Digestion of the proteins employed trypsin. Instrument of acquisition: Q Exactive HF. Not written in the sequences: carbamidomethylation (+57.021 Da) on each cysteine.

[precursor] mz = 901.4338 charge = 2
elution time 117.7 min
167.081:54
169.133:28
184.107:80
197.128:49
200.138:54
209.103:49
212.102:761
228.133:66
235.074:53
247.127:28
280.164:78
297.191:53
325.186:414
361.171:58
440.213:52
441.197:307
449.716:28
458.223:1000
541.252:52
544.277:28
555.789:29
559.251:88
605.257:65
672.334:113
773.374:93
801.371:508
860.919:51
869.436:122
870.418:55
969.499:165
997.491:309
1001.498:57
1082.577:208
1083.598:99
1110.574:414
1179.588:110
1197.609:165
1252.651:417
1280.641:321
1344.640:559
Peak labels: {"247.127": "y2 +LD", "361.171": "y3 +N", "458.223": "y4 +P", "605.257": "y5 +M(+15.99)", "1001.498": "y9", "672.334": "b6", "801.371": "b7 +E", "449.716": "b8^2 +P", "997.491": "b9 +V", "1110.574": "b10 +L", "555.789": "b10^2", "1197.609": "b11 +S", "1344.640": "b12 +M(+15.99)", "440.213": "y4-H2O", "441.197": "y4-NH3", "1179.588": "b11-H2O", "1280.641": "b12-CH4SO", "773.374": "a7", "969.499": "a9", "1082.577": "a10", "869.436": "precursor-CH4SO^2", "169.133": "PV-CO internal", "184.107": "PN-CO internal", "197.128": "PV internal", "200.138": "NL-CO internal", "212.102": "PN internal", "228.133": "NL internal", "235.074": "SM(+15.99) internal", "325.186": "PNL internal", "544.277": "PVLSM(+15.99) internal"}
Potential peptides:
- GLDRETEPVLSM(+15.99)PNLD, probability 99%
Modified residues: oxidation on M12; Molecular formula: C75H124N20O29S; Precursor error: -1.8 ppm; Matched intensity: 86%; Bonds covered: 9 of 15; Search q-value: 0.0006; Measured neutral mass: 1800.853 Da; Order taken from the database: G1-T6, L15-D16